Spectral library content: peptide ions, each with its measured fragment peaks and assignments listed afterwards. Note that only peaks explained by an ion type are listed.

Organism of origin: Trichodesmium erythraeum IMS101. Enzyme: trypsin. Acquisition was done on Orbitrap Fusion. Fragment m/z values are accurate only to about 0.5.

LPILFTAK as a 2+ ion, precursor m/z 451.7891
mass_to_charge 147.12 abundance 22.69 ann y1
mass_to_charge 183.19 abundance 74.90 ann a2
mass_to_charge 211.18 abundance 51.56 ann b2
mass_to_charge 218.12 abundance 18.97 ann y2
mass_to_charge 319.19 abundance 32.15 ann y3
mass_to_charge 324.19 abundance 23.97 ann b3
mass_to_charge 448.23 abundance 13.02 ann y4-H2O
mass_to_charge 466.26 abundance 57.57 ann y4
mass_to_charge 467.26 abundance 19.24 ann y4 isotope
mass_to_charge 561.29 abundance 14.66 ann y5-H2O
mass_to_charge 579.30 abundance 100.00 ann y5
mass_to_charge 580.34 abundance 39.36 ann y5 isotope
mass_to_charge 692.39 abundance 56.01 ann y6
mass_to_charge 789.52 abundance 13.92 ann y7
Confidence in the match: 0.99